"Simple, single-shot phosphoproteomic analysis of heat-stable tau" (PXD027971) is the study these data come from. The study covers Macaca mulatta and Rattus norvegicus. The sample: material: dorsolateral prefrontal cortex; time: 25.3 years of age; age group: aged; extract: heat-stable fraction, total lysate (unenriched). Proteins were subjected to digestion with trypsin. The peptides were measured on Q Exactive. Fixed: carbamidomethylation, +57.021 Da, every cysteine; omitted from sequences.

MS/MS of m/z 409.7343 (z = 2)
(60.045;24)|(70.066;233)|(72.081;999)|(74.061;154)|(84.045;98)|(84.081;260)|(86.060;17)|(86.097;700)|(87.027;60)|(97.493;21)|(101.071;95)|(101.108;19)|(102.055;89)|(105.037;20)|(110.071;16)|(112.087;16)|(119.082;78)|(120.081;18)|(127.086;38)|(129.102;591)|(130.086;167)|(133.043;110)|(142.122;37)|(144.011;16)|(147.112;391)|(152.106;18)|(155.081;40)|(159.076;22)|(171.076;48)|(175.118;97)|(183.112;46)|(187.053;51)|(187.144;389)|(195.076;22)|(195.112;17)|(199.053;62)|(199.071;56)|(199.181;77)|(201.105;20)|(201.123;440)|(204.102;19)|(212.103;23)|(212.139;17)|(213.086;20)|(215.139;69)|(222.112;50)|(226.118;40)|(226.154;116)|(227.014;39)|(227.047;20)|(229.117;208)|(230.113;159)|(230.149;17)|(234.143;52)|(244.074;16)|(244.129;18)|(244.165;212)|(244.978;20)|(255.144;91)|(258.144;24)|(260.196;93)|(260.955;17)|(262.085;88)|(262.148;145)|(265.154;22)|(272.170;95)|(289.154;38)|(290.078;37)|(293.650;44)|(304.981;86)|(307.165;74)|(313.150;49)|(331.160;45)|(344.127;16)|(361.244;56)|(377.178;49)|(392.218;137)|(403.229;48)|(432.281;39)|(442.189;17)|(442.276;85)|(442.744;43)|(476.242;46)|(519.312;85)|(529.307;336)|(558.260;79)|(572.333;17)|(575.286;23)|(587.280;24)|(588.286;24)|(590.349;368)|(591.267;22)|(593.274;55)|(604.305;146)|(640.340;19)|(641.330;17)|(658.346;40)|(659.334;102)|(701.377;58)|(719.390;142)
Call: VEASATLK (99%)
Formula: C35H63N9O13 | Mass error: -0.6 ppm | Explained intensity: 53% | Bonds covered: 7 of 7 | Neutral mass: 817.454 Da
Annotation: 147.112 y(1)+; 260.196 y(2)+; 361.244 y(3)+; 432.281 y(4)+; 519.312 y(5)+; 590.349 y(6)+; 719.390 y(7)+; 229.117 b(2)+; 129.102 y(1)-H2O+; 130.086 y(1)-NH3+; 572.333 y(6)-H2O+; 701.377 y(7)-H2O+; 201.123 a(2)+; 212.103 int(ASA-H2O); 230.113 int(ASA); 331.160 int(ASAT); 60.045 imm(S); 72.081 imm(V); 74.061 imm(T); 84.045 imm(E-H2O); 84.081 imm(K-NH3); 86.097 imm(L/I); 101.108 imm(K); 102.055 imm(E)